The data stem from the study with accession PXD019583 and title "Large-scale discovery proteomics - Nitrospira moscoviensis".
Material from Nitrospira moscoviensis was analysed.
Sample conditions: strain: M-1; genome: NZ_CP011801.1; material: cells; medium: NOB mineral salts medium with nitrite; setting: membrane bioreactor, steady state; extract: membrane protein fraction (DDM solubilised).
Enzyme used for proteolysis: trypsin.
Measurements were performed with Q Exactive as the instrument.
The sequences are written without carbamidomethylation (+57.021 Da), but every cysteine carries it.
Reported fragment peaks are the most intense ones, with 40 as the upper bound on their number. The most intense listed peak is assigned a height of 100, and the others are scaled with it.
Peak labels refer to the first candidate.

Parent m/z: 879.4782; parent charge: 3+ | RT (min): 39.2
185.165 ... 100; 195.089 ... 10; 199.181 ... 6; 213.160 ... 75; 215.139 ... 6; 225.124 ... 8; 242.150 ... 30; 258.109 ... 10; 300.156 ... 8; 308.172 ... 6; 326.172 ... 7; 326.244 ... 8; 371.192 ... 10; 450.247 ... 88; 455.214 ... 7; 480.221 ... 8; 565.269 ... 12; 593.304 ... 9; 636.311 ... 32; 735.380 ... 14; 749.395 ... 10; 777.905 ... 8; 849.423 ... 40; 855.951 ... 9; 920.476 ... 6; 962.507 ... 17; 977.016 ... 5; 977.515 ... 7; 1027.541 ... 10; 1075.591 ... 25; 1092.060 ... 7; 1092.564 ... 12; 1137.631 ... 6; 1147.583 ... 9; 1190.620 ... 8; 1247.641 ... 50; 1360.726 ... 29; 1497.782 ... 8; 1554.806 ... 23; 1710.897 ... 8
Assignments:
ion	m/z
y4+	450.247
y5+ +D	565.269
y6+ +A	636.311
y7+ +V	735.380
y8+ +N	849.423
y9+ +I	962.507
y10+ +L	1075.591
y11+ +D	1190.620
y12+ +G	1247.641
y13+ +L	1360.726
y14+ +H	1497.782
y14++	749.395
y15+ +G	1554.806
y15++	777.905
y17+ +GV	1710.897
y17++	855.951
y18++ +E	920.476
y19++ +L	977.016
y20++ +T	1027.541
y21++ +E	1092.060
b2+ +VI	213.160
b3+ +L	326.244
y22-NH3++	1147.583
a2+	185.165
GH internal	195.089
TL internal	215.139
LQ internal	242.150
QE internal	258.109
LEG internal	300.156
GHL internal	308.172
LQE internal	371.192
y19++ isotope	977.515
y21++ isotope	1092.564
Interpretation: VILQETLEGVGHLGDLINVADGFAR
Reliability: almost certain
Molecular formula: C117H190N32O37
Bond coverage: 19 of 24
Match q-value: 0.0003
Protein: Large ribosomal subunit protein bL9 (rplI, A0A0K2G6G8)
Location: 3-27
Order not shown by the fragments: V1-I2, G9-V10, G22-R25